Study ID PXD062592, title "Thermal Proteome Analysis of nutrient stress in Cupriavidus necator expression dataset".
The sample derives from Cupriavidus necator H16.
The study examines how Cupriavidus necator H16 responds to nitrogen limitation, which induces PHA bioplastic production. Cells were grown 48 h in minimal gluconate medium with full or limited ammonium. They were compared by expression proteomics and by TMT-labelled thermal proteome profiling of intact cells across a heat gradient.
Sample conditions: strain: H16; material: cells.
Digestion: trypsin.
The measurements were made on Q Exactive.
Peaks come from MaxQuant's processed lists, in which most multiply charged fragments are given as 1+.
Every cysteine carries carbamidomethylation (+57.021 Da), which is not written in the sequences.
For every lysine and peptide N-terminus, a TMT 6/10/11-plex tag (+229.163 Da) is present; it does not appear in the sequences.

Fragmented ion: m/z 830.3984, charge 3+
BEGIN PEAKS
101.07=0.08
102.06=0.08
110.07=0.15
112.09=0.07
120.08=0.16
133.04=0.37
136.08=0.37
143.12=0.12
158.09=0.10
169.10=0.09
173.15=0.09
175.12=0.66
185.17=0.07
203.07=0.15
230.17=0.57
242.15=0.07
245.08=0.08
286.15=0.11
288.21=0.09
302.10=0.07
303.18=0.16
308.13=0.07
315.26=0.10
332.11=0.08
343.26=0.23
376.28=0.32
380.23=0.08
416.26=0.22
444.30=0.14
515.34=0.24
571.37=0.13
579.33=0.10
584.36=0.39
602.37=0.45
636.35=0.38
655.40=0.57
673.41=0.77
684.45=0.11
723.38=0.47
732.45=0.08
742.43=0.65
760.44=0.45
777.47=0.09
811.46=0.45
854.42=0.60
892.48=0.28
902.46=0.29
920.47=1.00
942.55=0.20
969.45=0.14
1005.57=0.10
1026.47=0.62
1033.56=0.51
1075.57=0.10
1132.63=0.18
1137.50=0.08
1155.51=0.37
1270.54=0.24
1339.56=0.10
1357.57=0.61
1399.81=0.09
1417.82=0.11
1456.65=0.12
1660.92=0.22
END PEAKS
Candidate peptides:
  LTASASCLVSDEGDMSGYLQR (confident)
Modifications: only the fixed ones
Molecular formula: C100[13C]4H170N27[15N]O38S2
Intensity explained: 83%
Source protein: Chaperone protein HtpG (htpG, Q0K8D7)
Organism: Cupriavidus necator
Fragment annotation:
* 175.12 = y(1) +R
* 303.18 = y(2) +Q
* 416.26 = y(3) +L
* 579.33 = y(4) +Y
* 636.35 = y(5) +G
* 723.38 = y(6) +S
* 854.42 = y(7) +M
* 969.45 = y(8) +D
* 1026.47 = y(9) +G
* 1155.51 = y(10) +E
* 1270.54 = y(11) +D
* 1357.57 = y(12) +S
* 1456.65 = y(13) +V
* 343.26 = b(1) +L
* 444.30 = b(2) +T
* 515.34 = b(3) +A
* 602.37 = b(4) +S
* 673.41 = b(5) +A
* 760.44 = b(6) +S
* 920.47 = b(7) +C
* 1033.56 = b(8) +L
* 1132.63 = b(9) +V
* 158.09 = y(1)-NH3
* 286.15 = y(2)-NH3
* 1137.50 = y(10)-H2O
* 1339.56 = y(12)-H2O
* 584.36 = b(4)-H2O
* 655.40 = b(5)-H2O
* 742.43 = b(6)-H2O
* 902.46 = b(7)-H2O
* 315.26 = a(1)
* 732.45 = a(6)
* 892.48 = a(7)
* 1005.57 = a(8)
* 203.07 = int(SD)
* 242.15 = int(LQ)
* 245.08 = int(DE)
* 302.10 = int(DEG)
* 308.13 = int(SGY)
* 332.11 = int(SDE)
* 101.07 = immonium Q
* 102.06 = immonium E
* 112.09 = immonium R-NH3
* 133.04 = immonium C(cam)
* 136.08 = immonium Y
* 230.17 = whole tag